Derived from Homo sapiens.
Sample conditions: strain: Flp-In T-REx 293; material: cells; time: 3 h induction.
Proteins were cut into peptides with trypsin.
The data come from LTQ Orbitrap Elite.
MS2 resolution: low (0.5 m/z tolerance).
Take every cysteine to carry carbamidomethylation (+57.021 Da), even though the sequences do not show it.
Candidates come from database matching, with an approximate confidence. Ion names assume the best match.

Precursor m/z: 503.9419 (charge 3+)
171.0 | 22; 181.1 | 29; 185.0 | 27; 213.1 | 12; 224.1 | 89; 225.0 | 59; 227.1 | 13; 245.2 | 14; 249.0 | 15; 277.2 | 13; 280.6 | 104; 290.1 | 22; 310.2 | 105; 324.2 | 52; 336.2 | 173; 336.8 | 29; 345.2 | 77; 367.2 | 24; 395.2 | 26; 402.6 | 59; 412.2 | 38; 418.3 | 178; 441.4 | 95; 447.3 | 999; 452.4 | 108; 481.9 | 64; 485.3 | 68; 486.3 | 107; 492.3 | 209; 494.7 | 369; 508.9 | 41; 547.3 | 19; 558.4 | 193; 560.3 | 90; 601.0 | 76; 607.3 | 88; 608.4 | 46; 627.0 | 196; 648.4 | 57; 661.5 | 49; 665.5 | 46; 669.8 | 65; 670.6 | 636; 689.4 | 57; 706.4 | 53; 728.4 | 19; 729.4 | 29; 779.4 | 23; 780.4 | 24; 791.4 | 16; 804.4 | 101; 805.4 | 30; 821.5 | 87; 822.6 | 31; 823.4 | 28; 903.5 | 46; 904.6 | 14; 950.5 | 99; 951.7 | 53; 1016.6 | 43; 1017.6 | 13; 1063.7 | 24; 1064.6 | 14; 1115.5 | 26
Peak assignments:
171.0,b2+
181.1,y1+
224.1,y3++
280.6,y4++
310.2,y2+
395.2,b4+
418.3,y10+++
447.3,y3+
452.4,y7++
508.9,y8++
558.4,y9++
560.3,y4+
601.0,b11++
607.3,b6+
608.4,b6+ iso1
627.0,y10++
665.5,b12++
670.6,y11++
689.4,y5+
706.4,b7+
804.4,y6+
805.4,y6+ iso1
821.5,b8+
822.6,b8+ iso1
903.5,y7+
904.6,y7+ iso1
950.5,b9+
951.7,b9+ iso1
1016.6,y8+
1017.6,y8+ iso1
1063.7,b10+
1064.6,b10+ iso1
1115.5,y9+
Putative peptide: GISHVIVDEIHER(+6.02), probability 0.99
Modified residues: a heavy SILAC label on R13; Molecular formula: C59[13C]6H106N20O21; Calculated mass: 1508.8043 Da; Mass error: -0.3 ppm; Explained intensity: 67%; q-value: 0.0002; Protein match: ATP-dependent RNA helicase A (DHX9, Q08211); Protein's organism: Homo sapiens; Observed mass: 1508.804 Da; Stretches of unproven order: G1-I2